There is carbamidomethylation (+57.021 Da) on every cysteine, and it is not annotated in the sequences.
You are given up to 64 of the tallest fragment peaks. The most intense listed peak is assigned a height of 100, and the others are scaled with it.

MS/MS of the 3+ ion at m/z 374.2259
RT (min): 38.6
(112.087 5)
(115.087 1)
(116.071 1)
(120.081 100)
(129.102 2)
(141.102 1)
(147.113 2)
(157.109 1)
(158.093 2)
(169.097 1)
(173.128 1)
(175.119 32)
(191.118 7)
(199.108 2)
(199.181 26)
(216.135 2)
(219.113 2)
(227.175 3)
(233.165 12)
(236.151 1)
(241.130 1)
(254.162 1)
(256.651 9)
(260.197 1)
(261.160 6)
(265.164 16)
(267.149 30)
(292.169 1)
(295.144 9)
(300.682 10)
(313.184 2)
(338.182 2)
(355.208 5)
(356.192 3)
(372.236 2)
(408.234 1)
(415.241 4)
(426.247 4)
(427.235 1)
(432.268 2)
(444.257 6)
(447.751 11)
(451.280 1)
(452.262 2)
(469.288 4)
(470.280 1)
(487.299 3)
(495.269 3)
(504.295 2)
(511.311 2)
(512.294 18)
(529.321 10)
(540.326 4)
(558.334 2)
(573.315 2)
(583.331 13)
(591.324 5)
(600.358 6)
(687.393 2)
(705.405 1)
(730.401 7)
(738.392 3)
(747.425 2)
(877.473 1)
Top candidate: LLFFAPTRR
Assignment confidence: 0.99
Modifications: none | Molecular formula: C54H85N15O11 | Theoretical neutral mass: 1119.6553 Da | Precursor error: +0.5 ppm | Share of listed intensity explained: 84% | Backbone bonds with an ion: 7 of 8 | Neutral mass: 1119.656 Da
Peak annotations:
(112.087 5) (immonium R-NH3)
(115.087 1) (unassigned)
(116.071 1) (unassigned)
(120.081 100) (immonium F)
(129.102 2) (unassigned)
(141.102 1) (internal-AP-CO)
(147.113 2) (unassigned)
(157.109 1) (y1-H2O)
(158.093 2) (y1-NH3)
(169.097 1) (internal-AP)
(173.128 1) (unassigned)
(175.119 32) (y1)
(191.118 7) (internal-FA-CO)
(199.108 2) (internal-PT)
(199.181 26) (a2)
(216.135 2) (unassigned)
(219.113 2) (internal-FA)
(227.175 3) (b2)
(233.165 12) (internal-LF-CO)
(236.151 1) (unassigned)
(241.130 1) (unassigned)
(254.162 1) (unassigned)
(256.651 9) (y4-NH3++)
(260.197 1) (unassigned)
(261.160 6) (internal-LF)
(265.164 16) (y4++)
(267.149 30) (internal-FF-CO)
(292.169 1) (y5-NH3++)
(295.144 9) (internal-FF)
(300.682 10) (y5++)
(313.184 2) (unassigned)
(338.182 2) (unassigned)
(355.208 5) (internal-PTR)
(356.192 3) (unassigned)
(372.236 2) (unassigned)
(408.234 1) (unassigned)
(415.241 4) (y3-NH3)
(426.247 4) (internal-APTR)
(427.235 1) (unassigned)
(432.268 2) (y3)
(444.257 6) (unassigned)
(447.751 11) (y7++)
(451.280 1) (unassigned)
(452.262 2) (unassigned)
(469.288 4) (unassigned)
(470.280 1) (unassigned)
(487.299 3) (unassigned)
(495.269 3) (unassigned)
(504.295 2) (y8++)
(511.311 2) (y4-H2O)
(512.294 18) (y4-NH3)
(529.321 10) (y4)
(540.326 4) (unassigned)
(558.334 2) (unassigned)
(573.315 2) (unassigned)
(583.331 13) (y5-NH3)
(591.324 5) (unassigned)
(600.358 6) (y5)
(687.393 2) (unassigned)
(705.405 1) (unassigned)
(730.401 7) (y6-NH3)
(738.392 3) (unassigned)
(747.425 2) (y6)
(877.473 1) (y7-NH3)

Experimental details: Sample details: run type: standard. The fragments were produced by HCD. Origin: chemical peptide synthesis.